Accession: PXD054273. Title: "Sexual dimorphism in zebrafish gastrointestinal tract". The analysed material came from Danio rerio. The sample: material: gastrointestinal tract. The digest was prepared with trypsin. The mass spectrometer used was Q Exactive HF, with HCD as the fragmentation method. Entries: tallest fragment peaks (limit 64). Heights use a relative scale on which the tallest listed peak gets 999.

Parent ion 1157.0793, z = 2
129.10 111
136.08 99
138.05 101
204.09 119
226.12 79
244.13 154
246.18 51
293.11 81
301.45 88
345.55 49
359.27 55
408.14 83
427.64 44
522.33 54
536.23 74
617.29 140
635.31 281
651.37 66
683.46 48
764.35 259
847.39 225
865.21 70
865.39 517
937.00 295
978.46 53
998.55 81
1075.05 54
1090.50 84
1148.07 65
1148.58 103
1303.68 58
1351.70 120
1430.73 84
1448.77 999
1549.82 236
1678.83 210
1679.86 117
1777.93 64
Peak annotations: 246.18 = y(2), 359.27 = y(3), 522.33 = y(4), 651.37 = y(5), 1351.70 = y(12), 1448.77 = y(13), 1549.82 = y(14), 1678.83 = y(15), 1777.93 = y(16), 293.11 = b(2), 408.14 = b(3), 536.23 = b(4), 635.31 = b(5), 764.35 = b(6), 865.39 = b(7), 129.10 = y(1)-H2O, 1430.73 = y(13)-H2O, 617.29 = b(5)-H2O, 847.39 = b(7)-H2O, 1148.07 = parent-H2O++, 1148.58 = parent-NH3++, 244.13 = int. DK, 136.08 = Imm-Y
Putative IDs:
1) YEDKVETPPSTQSTVEYLVK (confidence 99%)
Modifications: none
Elemental formula: C103H161N23O37
Calculated monoisotopic mass: 2312.1424 Da
Error: +0.7 ppm
Matched intensity: 75%
Bonds covered: 11 of 19
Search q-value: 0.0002
Measured neutral mass: 2312.144 Da